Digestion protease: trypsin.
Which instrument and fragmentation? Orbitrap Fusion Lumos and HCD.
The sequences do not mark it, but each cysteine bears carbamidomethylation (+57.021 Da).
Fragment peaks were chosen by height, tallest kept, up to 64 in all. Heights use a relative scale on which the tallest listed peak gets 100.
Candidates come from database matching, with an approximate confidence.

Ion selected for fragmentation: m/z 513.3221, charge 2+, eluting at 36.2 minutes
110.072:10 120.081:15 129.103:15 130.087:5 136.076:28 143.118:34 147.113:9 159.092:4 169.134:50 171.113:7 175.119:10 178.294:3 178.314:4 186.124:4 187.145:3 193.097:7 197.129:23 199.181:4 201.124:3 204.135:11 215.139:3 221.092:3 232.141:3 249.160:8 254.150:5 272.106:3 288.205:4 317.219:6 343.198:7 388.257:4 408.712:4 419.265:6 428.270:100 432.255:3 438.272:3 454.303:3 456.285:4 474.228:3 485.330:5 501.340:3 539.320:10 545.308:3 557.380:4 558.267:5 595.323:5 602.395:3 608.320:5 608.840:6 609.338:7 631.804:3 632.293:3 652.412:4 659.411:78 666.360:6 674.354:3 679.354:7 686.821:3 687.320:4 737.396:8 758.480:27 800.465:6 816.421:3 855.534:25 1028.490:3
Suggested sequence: GIPVGTLAIGK (prob. 99%)
Theoretical neutral mass: 1024.6281 Da
Precursor error: +1.5 ppm
Intensity explained: 66%
Measured neutral mass: 1024.630 Da
Stretches of unproven order: G1-I2, G5-T6
Fragment ions:
129.103	y1-H2O
130.087	y1-NH3
143.118	a2
147.113	y1
169.134	int PV-CO
171.113	b2
186.124	y2-H2O
187.145	int TL-CO
197.129	int PV
204.135	y2
215.139	int TL
254.150	int PVG
317.219	y3
343.198	int GTLA
388.257	y4
419.265	y9-H2O 2+
428.270	y9 2+
501.340	y5
539.320	int PVGTLA
659.411	y7
758.480	y8
855.534	y9